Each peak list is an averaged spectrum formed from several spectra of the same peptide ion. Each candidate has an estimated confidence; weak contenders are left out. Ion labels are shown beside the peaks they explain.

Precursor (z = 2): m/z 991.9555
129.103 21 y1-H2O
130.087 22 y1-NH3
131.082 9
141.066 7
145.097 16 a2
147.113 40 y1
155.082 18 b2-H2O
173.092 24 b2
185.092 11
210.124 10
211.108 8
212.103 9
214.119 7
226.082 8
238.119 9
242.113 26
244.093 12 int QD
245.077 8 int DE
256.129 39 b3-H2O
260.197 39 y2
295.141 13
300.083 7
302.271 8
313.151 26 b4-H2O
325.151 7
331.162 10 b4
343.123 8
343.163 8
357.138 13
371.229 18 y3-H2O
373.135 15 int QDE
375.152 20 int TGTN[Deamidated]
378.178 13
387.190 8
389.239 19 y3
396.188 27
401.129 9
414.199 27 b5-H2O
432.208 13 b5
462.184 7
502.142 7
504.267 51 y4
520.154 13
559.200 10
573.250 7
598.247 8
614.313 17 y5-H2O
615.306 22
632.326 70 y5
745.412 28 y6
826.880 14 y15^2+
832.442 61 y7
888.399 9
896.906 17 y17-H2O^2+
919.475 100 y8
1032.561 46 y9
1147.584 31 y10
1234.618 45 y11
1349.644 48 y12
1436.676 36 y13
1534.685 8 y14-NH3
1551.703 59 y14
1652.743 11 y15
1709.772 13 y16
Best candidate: ATTGTN[Deamidated]SDSDLSSIQDEIK
Confidence: 99%
Modified residues: deamidation on N6
Chemical formula: C79H131N21O38
Monoisotopic mass: 1981.8964 Da
Share of listed intensity explained: 77%
Backbone bonds with an ion: 17 of 18

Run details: Sample source (organism): Escherichia coli. Note that fragmentation was by HCD.